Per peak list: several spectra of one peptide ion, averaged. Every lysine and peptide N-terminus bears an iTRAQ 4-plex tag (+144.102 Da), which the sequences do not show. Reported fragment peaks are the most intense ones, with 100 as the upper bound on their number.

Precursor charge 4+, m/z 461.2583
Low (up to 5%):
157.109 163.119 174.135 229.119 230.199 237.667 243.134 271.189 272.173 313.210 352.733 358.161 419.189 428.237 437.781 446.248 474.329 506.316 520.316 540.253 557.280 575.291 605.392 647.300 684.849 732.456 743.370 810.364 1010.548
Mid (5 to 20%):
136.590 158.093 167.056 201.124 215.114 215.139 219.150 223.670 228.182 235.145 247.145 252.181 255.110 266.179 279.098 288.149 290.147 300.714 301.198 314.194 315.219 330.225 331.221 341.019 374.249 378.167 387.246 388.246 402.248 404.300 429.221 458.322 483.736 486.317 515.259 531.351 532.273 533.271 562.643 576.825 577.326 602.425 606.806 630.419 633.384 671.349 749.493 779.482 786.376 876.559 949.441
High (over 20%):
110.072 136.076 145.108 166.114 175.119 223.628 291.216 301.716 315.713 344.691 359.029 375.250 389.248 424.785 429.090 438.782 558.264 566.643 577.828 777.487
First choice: GKGVFVYDIEDRR - almost certain
PTMs: only the fixed ones; Formula: C77[13C]6H132N22[15N]2O23; Monoisotopic mass: 1841.0039 Da; Matched intensity: 61%; Taxon: Plasmodium falciparum
Peak assignments:
m/z 175.12: y1
m/z 331.22: y2
m/z 166.11: y2^2
m/z 446.25: y3
m/z 223.63: y3^2
m/z 575.29: y4
m/z 288.15: y4^2
m/z 344.69: y5^2
m/z 483.74: y7^2
m/z 533.27: y8^2
m/z 606.81: y9^2
m/z 684.85: y11^2
m/z 474.33: b2
m/z 237.67: b2^2
m/z 531.35: b3
m/z 266.18: b3^2
m/z 630.42: b4
m/z 315.71: b4^2
m/z 777.49: b5
m/z 389.25: b5^2
m/z 876.56: b6
m/z 438.78: b6^2
m/z 520.32: b7^2
m/z 577.83: b8^2
m/z 157.11: y1-H2O
m/z 158.09: y1-NH3
m/z 313.21: y2-H2O
m/z 314.19: y2-NH3
m/z 428.24: y3-H2O
m/z 429.22: y3-NH3
m/z 215.11: y3-NH3^2
m/z 557.28: y4-H2O
m/z 558.26: y4-NH3
m/z 671.35: y5-NH3
m/z 786.38: y6-NH3
m/z 949.44: y7-NH3
m/z 174.14: a1
m/z 602.43: a4
m/z 749.49: a5
m/z 201.12: internal DI-CO
m/z 215.14: internal IE-CO
m/z 219.15: internal VF-CO
m/z 229.12: internal DI
m/z 243.13: internal IE
m/z 247.15: internal VF
m/z 279.10: internal YD
m/z 330.23: internal KG
m/z 358.16: internal DIE
m/z 378.17: internal VYD
m/z 136.08: imm(Y)
m/z 145.11: intact tag

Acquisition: The sample was taken from Plasmodium falciparum. Note that fragmentation was by HCD.